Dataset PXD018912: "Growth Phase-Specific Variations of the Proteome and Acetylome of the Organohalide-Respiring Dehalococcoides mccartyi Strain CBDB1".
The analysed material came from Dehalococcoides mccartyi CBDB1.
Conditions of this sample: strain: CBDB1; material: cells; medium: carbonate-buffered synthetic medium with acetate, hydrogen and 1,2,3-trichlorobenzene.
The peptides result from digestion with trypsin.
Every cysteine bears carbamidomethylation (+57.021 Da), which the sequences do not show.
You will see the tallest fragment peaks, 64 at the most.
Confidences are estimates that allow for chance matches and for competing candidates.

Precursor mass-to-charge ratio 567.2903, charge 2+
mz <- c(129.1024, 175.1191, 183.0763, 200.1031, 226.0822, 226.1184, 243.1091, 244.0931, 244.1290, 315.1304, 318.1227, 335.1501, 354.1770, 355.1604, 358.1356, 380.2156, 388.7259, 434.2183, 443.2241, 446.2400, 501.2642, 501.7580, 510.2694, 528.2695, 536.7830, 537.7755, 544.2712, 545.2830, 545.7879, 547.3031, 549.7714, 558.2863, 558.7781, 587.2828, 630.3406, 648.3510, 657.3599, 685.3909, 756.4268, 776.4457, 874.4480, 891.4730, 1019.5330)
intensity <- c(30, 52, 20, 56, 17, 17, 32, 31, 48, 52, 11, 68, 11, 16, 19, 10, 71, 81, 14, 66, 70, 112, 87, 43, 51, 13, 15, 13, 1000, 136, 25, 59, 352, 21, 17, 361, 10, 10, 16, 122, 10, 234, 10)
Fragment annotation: y1 = 175.1191, b2-NH3 = 226.0822, b2 = 243.1091, int(QD) = 244.0931, int(DK) = 244.1290, y2-NH3 = 318.1227, y2 = 335.1501, b3 = 358.1356, y6-NH3^2 = 380.2156, y6^2 = 388.7259, y3 = 434.2183, y7^2 = 446.2400, y8-H2O^2 = 501.2642, y8-NH3^2 = 501.7580, y8^2 = 510.2694, y4 = 547.3031, p-H2O^2 = 558.2863, p-NH3^2 = 558.7781, b5 = 587.2828, y5-H2O = 630.3406, y5 = 648.3510, y6 = 776.4457, y7-NH3 = 874.4480, y7 = 891.4730, y8 = 1019.5330
First choice: [+43.0058]-AQDKTLVCR
Probability correct: 0.90
Modifications: carbamylation on the N-terminus
Formula: C45H80N16O16S
Calculated monoisotopic mass: 1132.5659 Da
Precursor error: +0.1 ppm
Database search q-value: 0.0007
Protein match: Zinc-binding protein (cbdbB12, A0A916KLV4)
Position in protein: 2-10
Species: Dehalococcoides mccartyi